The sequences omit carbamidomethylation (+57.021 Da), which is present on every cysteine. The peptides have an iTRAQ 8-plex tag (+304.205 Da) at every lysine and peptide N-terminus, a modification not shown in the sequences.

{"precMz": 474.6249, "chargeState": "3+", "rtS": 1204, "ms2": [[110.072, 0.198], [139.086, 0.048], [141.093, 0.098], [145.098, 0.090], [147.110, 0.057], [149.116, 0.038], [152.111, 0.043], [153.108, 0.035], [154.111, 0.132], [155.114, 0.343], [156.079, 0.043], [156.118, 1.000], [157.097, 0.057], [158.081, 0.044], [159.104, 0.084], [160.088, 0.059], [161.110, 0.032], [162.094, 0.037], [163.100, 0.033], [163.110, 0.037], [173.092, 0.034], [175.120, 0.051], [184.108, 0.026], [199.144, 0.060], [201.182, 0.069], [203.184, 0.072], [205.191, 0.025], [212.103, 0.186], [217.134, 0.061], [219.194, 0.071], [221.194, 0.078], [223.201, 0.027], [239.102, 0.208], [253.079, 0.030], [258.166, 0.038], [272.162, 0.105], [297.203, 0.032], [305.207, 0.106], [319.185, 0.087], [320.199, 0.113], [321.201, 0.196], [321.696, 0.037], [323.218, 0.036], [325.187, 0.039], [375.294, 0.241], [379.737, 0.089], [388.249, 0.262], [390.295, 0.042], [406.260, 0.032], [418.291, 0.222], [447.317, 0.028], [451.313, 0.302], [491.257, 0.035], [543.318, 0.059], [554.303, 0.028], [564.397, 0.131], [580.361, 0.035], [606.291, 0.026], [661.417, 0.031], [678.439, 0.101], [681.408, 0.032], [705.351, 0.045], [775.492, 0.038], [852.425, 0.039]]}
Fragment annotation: 451.31 [y1+]; 110.07 [imm H]; 272.16 [b2++]; 543.32 [b2+]; 321.70 [b3++]; 580.36 [y2+]; 681.41 [y3+]; 406.26 [b1+]
Likeliest peptide: THVVTEK, high
Mods: only the fixed ones | Theoretical neutral mass: 1420.8499 Da | Matched intensity: 13% | Backbone bonds with an ion: 6 of 6 | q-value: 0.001 | Measured neutral mass: 1420.853 Da | Residues the ladder does not order: none

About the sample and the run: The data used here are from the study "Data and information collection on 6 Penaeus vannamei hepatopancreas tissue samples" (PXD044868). Derived from Penaeus vannamei. The sample: material: hepatopancreas; treatment: white spot syndrome virus infection; time: 12 h post infection. Protease used: trypsin. MS used: Q Exactive HF.